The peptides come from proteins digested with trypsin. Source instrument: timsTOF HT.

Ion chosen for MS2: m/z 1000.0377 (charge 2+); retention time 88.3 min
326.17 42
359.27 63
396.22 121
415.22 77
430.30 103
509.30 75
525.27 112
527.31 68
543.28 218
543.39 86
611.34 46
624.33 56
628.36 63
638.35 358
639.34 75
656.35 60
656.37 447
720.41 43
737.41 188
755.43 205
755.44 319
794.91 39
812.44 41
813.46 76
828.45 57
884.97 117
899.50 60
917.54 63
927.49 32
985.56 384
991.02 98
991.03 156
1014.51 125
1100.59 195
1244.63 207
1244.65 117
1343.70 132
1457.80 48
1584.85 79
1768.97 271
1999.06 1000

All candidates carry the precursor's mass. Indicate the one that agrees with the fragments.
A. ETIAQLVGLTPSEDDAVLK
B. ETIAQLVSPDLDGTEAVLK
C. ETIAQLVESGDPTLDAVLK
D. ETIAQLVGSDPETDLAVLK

D fits best. Per candidate, the matched b and y ions number 13 for A, 12 for B, 12 for C and 18 for D.

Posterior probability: 99%
Fragment assignments:
1999.06 prec
656.37 b6
985.56 y9
638.35 b6-H2O
1768.97 y17
543.28 b5
1244.63 y12
755.43 b7
1100.59 y10
737.41 b7-H2O
991.03 prec-H2O 2+
1343.70 y13
1014.51 b10
884.97 y17 2+
525.27 b5-H2O
430.30 y4
543.39 y5
1584.85 y15
415.22 b4
639.34 b6-NH3
359.27 y3
899.50 b9
828.45 y16 2+
326.17 b3-H2O
812.44 b8